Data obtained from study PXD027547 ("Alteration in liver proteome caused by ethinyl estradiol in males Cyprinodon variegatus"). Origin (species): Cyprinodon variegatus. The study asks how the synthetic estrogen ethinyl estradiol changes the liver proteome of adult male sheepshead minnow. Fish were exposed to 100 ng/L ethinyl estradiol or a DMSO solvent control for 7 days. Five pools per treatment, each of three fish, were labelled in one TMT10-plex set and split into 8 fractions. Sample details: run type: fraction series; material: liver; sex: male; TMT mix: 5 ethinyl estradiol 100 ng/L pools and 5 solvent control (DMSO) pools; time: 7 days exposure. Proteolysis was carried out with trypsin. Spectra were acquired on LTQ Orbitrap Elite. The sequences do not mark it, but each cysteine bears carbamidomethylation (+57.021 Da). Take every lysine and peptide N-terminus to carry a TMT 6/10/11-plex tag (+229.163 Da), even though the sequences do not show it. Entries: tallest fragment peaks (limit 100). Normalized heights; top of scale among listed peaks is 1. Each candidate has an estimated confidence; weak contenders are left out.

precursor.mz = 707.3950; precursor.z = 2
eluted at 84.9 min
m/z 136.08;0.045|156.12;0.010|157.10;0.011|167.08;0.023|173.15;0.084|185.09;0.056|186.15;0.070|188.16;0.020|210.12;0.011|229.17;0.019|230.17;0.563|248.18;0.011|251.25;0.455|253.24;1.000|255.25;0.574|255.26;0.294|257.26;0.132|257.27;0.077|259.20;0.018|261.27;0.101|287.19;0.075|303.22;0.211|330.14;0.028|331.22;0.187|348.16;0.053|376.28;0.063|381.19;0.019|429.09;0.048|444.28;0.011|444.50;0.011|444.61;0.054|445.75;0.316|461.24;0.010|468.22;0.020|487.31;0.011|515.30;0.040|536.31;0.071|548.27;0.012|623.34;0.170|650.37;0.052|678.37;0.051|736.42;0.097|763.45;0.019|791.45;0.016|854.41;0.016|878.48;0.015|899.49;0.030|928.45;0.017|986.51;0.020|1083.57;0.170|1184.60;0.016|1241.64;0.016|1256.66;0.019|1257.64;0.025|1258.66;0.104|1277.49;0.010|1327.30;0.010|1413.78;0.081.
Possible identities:
#1 TPSYLSCK (confidence 0.99)
Modified residues: only the fixed ones; Formula: C57[13C]8H106N12[15N]2O18S; Error: +1.1 ppm; Observed mass: 1412.775 Da; Specificity: one end was not made by the enzyme; Order taken from the database: none
Fragment annotation:
y(1): 376.28
y(2): 536.31
y(3): 623.34
y(4): 736.42
y(5): 899.49
y(6): 986.51
y(7): 1083.57
b(1): 331.22
b(3): 515.30
b(4): 678.37
b(5): 791.45
b(6): 878.48
a(1): 303.22
a(3): 487.31
a(4): 650.37
a(5): 763.45
precursor: 1413.78
internal PSY-H2O: 330.14
internal PSY: 348.16
internal PSYL: 461.24
internal PSYLS: 548.27
immonium Y: 136.08
cleaved tag: 230.17